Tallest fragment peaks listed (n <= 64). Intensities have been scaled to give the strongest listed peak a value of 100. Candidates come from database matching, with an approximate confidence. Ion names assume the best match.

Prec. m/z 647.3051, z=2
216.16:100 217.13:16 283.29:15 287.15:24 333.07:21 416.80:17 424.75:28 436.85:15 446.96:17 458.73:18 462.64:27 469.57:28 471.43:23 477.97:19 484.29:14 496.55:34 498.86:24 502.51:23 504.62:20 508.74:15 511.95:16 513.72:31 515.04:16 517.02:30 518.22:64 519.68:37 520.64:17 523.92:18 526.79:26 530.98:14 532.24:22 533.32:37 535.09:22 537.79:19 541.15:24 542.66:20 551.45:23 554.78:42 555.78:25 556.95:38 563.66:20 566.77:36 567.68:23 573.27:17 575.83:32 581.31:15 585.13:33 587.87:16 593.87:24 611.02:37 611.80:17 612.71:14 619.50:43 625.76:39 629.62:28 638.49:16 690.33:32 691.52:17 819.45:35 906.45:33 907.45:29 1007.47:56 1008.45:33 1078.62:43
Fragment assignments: 333.07 y3 +ASR | 518.22 y5 +GQ | 619.50 y6 +T | 690.33 y7 +A | 819.45 y8 +E | 906.45 y9 +S | 1007.47 y10 +T | 1078.62 y11 +A | 216.16 b2 +SQ | 287.15 b3 +A | 638.49 p-H2O++ | 691.52 y7 iso1 | 1008.45 y10 iso1
Peptide: SQATSEATGQASR
Match probability: 99%
Also possible: none
Modified residues: none
Theoretical neutral mass: 1292.5957 Da
Matched intensity: 30%
Bonds covered: 8 of 12
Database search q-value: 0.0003

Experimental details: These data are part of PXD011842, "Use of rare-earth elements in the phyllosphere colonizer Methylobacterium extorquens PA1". The origin of the sample is Methylorubrum extorquens PA1. Experimental condition: strain: PA1; material: bacterial cells. Peptides were generated by digestion with trypsin. MS2 spectra: HCD, acquired on Orbitrap Fusion. Fragment masses are of low resolution, good to about 0.5 m/z.